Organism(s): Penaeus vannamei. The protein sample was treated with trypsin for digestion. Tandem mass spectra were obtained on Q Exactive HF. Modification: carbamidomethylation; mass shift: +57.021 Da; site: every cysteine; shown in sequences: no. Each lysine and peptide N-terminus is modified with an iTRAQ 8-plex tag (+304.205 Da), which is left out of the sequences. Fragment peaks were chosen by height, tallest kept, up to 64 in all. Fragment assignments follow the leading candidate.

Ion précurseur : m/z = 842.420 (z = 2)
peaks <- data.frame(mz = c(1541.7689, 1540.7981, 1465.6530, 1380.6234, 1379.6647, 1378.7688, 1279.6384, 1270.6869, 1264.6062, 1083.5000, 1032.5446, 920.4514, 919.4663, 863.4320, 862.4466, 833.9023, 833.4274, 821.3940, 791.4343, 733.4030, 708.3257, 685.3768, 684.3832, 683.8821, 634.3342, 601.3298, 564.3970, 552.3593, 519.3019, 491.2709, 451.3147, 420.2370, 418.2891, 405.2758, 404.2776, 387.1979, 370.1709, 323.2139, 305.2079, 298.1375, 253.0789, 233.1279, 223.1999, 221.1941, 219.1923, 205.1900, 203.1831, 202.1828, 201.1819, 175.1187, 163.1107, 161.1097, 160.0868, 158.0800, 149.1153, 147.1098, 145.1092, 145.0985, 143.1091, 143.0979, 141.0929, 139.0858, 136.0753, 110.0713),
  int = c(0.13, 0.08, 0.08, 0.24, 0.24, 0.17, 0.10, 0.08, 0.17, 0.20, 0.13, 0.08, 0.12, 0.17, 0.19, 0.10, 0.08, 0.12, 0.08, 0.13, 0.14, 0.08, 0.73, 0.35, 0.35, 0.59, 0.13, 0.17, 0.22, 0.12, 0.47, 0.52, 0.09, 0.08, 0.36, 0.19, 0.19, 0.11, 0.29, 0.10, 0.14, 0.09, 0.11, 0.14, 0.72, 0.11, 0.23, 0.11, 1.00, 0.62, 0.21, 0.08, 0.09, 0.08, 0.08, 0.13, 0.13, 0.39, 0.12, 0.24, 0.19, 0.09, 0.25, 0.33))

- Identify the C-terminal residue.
  It is arginine (R).

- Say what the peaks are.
  175.1187 is y1; 370.1709 is y3-NH3; 387.1979 is y3; 420.2370 is b1; 601.3298 is y5; 708.3257 is b3; 833.4274 is parent-H2O^2; 833.9023 is parent-NH3^2; 863.4320 is y7; 1083.5000 is b6; 1264.6062 is y10; 1279.6384 is b8-H2O

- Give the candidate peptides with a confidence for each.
  DCQLFDTLPDR
Certainty: 0.99

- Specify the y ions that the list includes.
  y1, y3, y5, y7 and y10.

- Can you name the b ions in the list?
  b1, b3 and b6.

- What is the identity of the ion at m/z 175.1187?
  The ion at m/z 175.1187 is y1, corresponding to the last residue (R), charge 1+.

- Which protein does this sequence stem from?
  Methenyltetrahydrofolate synthase domain-containing protein (C7M84_023786, A0A3R7Q0U0), residues 191 to 201.